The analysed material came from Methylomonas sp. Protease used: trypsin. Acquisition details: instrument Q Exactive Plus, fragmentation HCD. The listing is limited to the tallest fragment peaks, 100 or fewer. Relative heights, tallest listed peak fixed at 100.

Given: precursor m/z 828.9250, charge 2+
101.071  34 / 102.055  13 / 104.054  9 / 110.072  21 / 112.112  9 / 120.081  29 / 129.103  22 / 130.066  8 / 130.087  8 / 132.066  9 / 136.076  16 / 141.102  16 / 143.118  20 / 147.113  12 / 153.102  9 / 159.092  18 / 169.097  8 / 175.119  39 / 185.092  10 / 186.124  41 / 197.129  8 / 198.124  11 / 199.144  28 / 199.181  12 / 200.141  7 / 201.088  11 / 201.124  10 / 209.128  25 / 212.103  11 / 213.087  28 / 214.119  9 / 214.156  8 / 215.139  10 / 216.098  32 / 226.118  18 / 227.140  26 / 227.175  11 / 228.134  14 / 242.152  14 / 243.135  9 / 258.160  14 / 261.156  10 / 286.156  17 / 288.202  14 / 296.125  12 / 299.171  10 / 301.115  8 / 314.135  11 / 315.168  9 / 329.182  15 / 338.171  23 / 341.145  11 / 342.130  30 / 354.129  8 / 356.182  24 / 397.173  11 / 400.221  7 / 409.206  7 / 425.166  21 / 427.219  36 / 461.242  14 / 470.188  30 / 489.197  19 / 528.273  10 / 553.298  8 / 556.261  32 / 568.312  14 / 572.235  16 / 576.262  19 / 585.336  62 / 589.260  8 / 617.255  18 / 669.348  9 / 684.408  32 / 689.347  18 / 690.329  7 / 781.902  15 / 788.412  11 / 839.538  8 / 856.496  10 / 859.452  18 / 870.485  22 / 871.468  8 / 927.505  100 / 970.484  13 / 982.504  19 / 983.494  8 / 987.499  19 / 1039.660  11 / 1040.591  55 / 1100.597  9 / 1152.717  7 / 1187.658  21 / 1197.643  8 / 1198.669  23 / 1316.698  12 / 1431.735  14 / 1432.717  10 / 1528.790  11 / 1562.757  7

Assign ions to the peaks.
175.119 y1 +R
585.336 y5
684.408 y6 +V
870.485 y7 +W
927.505 y8 +G
1040.591 y9 +L
1187.658 y10 +F
1316.698 y11 +E
1431.735 y12 +D
1528.790 y13 +P
226.118 b2 +[Carbamidomethyl]-AP
341.145 b3 +D
470.188 b4 +E
617.255 b5 +F
568.312 y5-NH3
101.071 a1
198.124 a2
589.260 a5
342.130 int(PDE)
489.197 int(PDEF)
102.055 imm. E
120.081 imm. F
159.092 imm. W

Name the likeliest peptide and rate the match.
1) [Carbamidomethyl]-APDEFLGWVPLAER [85%]

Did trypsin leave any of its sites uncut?
It has none.

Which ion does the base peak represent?
m/z 927.505 is due to y8, that is, the last 8 residues (GWVPLAER), charge 1+.

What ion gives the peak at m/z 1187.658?
The peak at m/z 1187.658 comes from y10, that is, the last 10 residues (FLGWVPLAER), charge 1+.

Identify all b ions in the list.
b2, b3, b4 and b5.